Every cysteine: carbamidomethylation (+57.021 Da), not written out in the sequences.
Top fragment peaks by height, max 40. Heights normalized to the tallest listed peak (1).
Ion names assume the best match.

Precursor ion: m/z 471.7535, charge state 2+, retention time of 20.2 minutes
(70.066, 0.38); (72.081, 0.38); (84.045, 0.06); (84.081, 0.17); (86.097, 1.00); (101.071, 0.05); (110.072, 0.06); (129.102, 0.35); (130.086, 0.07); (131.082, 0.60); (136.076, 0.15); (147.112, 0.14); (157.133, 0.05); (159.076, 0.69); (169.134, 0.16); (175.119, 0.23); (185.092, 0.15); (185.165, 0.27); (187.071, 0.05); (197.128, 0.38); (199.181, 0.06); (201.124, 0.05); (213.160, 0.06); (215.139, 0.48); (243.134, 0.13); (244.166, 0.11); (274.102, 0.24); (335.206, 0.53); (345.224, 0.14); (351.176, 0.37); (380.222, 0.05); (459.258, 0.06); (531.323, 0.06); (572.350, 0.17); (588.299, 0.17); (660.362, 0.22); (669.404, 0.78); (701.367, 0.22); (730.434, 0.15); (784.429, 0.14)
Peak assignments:
175.119  y1 +R
345.224  y3 +AV
572.350  y5 +VQ
669.404  y6 +P
335.206  y6^2
784.429  y7 +D
159.076  b2 +SA
274.102  b3 +D
131.082  a2
169.134  int(PV-CO)
187.071  int(AD)
197.128  int(PV)
70.066  imm. P
72.081  imm. V
84.045  imm. Q-NH3
101.071  imm. Q
Likeliest peptide: SADPVQAVR - high
Modified residues: none
Chemical formula: C39H67N13O14
Error: -0.6 ppm
Share of listed intensity explained: 52%
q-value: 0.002
Observed mass: 941.492 Da
Residues the ladder does not order: S1-A2, V5-Q6, A7-V8

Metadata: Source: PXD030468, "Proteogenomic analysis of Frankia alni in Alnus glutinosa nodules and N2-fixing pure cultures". The sample material stems from Frankia alni. The sample: strain: ACN14a. Digestion was done with trypsin. Mass spectrometer: Q Exactive HF.